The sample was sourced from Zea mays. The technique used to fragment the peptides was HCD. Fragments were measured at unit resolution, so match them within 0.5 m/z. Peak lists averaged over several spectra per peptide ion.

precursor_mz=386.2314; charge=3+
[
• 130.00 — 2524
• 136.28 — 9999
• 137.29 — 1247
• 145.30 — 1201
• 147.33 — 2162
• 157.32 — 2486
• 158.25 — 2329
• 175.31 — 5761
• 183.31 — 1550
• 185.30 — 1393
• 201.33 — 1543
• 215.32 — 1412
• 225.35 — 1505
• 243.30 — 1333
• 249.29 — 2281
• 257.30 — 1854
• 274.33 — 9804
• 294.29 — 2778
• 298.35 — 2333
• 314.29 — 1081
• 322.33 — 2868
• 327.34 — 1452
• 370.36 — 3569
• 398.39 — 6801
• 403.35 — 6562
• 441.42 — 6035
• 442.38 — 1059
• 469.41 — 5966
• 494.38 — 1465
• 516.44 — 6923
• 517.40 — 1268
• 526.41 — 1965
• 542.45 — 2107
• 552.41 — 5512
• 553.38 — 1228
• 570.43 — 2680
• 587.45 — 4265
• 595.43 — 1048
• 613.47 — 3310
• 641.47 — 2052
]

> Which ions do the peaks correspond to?
274.33 → y(2)+
516.44 → y(4)+
398.39 → b(4)+
403.35 → y(3)+
469.41 → b(5)+
175.31 → y(1)+
587.45 → y(5)+
294.29 → y(5)++
570.43 → b(6)+
641.47 → b(7)+
257.30 → y(2)-NH3+
327.34 → b(3)+
517.40 → y(4)+ M+1

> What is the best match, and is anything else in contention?
RIGAATALEVR - high, 99%

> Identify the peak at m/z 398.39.
It is b(4)+ at m/z 398.39: the first 4 residues (RIGA), charge 1+.

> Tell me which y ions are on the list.
y1, y2, y3, y4 and y5.

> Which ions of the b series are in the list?
b3, b4, b5, b6 and b7.